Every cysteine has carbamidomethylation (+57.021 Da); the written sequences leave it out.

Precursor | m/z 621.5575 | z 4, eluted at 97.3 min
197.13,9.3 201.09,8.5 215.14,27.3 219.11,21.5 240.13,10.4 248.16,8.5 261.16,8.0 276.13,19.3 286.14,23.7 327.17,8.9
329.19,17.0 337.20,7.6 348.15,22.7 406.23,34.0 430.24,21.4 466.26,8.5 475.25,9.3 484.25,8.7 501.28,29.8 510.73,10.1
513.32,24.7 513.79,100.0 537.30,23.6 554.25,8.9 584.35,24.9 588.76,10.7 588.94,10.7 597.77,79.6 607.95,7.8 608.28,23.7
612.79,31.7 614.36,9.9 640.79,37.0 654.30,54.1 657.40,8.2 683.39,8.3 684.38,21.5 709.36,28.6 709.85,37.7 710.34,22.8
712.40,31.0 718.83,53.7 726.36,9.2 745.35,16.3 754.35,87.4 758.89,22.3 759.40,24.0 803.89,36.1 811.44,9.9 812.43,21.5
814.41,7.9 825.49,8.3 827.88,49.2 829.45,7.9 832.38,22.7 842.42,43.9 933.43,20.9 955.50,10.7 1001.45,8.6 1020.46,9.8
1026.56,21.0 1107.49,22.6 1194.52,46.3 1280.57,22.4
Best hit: QKSPLFQFAEISSSTSHSDASTK - 99%
Modifications: none | Molecular formula: C107H167N29O39 | Error: +1.3 ppm | Share of listed intensity explained: 50% | Bond coverage: 13 of 22 | From protein: HMG box transcription factor BBX (BBX, Q8WY36) | Position in protein: 241-263 | Observed mass: 2482.201 Da
Fragment assignments: y15²⁺ (754.35), y12²⁺ (597.77), y13²⁺ (654.30), y14²⁺ (718.83), y16²⁺ (827.88), y12 (1194.52), y4 (406.23), y6 (608.28), b5-NH3 (537.30), internal-FAE (348.15), y8 (832.38), y11 (1107.49), internal-FA (219.11), b6-NH3 (684.38), b7-NH3 (812.43), y9 (933.43), internal-FQ (276.13), y7 (745.35), y12-H2O²⁺ (588.76), b2-NH3 (240.13), y10²⁺ (510.73), b7-H2O (811.44), y10 (1020.46), y11²⁺ (554.25), b3-NH3 (327.17), internal-AE (201.09), y2 (248.16), b6-H2O (683.39), internal-LF (261.16), b7 (829.45)

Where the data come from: Sample species: Homo sapiens. The sample: strain: HEK293T; material: cells. Protease: trypsin. The peptide ions were fragmented by HCD.